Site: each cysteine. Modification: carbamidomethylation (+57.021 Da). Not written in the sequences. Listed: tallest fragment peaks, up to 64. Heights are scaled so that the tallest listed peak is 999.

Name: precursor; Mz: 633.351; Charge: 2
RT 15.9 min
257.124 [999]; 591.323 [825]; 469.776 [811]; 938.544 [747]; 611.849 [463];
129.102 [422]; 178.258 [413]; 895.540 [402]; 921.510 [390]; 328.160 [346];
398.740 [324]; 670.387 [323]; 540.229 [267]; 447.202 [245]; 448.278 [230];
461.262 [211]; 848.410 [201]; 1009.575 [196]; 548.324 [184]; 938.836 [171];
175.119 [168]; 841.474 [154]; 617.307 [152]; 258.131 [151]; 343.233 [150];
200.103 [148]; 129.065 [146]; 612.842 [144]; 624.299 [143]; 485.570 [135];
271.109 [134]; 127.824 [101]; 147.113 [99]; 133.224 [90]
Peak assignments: 129.065 -> b2, 129.102 -> y1-18, 147.113 -> y1, 200.103 -> internal AQ, 257.124 -> b3, 328.160 -> b4, 343.233 -> y3, 461.262 -> y9-17^2+, 469.776 -> y9^2+, 670.387 -> y7, 921.510 -> y9-17, 938.544 -> y9, 1009.575 -> y10
What it could be:
  GAQAPK(carb)GAQAPVK	90%
Calculated monoisotopic mass: 1264.6888 Da; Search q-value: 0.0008; Measured neutral mass: 1264.687 Da

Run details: The analysed material came from Mus musculus. Experimental condition: material: liver; time: adult; extract: 80S ribosome (monosome) proteins. Protease for the digest: trypsin. Precursors were fragmented using HCD; instrument: Orbitrap Fusion Lumos.